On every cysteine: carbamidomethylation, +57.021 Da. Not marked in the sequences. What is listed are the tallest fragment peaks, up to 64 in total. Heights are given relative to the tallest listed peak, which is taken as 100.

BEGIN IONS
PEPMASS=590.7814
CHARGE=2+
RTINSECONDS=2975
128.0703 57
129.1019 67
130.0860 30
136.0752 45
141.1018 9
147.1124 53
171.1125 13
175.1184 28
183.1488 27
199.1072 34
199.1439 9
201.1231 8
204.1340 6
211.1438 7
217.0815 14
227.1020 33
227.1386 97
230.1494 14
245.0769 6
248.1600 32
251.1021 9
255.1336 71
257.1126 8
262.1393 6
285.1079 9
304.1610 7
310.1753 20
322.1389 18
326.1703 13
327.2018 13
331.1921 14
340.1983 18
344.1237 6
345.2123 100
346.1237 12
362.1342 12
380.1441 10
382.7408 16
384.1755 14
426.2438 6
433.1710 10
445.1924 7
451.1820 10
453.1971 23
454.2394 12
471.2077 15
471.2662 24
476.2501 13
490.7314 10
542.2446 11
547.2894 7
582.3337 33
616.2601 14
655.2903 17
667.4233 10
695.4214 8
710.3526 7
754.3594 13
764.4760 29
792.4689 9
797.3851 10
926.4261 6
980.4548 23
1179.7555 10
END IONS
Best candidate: (+26.02)-VEESYAMPTK
Match probability: 0.90
Alternative assignments: none
Calculated mass: 1179.5482 Da
Error: +0.1 ppm
Bonds covered: 8 of 9
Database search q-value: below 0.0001
Protein match: Large ribosomal subunit protein mL48 (MRPL48, Q96GC5)
Organism: Homo sapiens
Measured neutral mass: 1179.548 Da
Order not fixed by the main ion series: V1-E2
Fragment matches:
129.1019: y1-H2O
130.0860: y1-NH3
136.0752: imm Y
147.1124: y1
171.1125: internal PT-CO
199.1072: internal PT
217.0815: internal ES
227.1386: a2
230.1494: y2-H2O
248.1600: y2
251.1021: internal SY
255.1336: b2
322.1389: internal SYA
327.2018: y3-H2O
345.2123: y3
346.1237: internal EES
362.1342: internal ESY-H2O
380.1441: internal ESY
384.1755: b3
451.1820: internal ESYA
453.1971: b4-H2O
471.2077: b4
476.2501: y4
547.2894: y5
616.2601: b5-H2O
710.3526: y6
797.3851: y7
926.4261: y8

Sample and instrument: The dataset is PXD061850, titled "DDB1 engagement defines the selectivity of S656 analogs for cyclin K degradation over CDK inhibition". Species: Homo sapiens. Proteins were proteolysed with trypsin. Data were collected with HCD fragmentation on Q Exactive HF.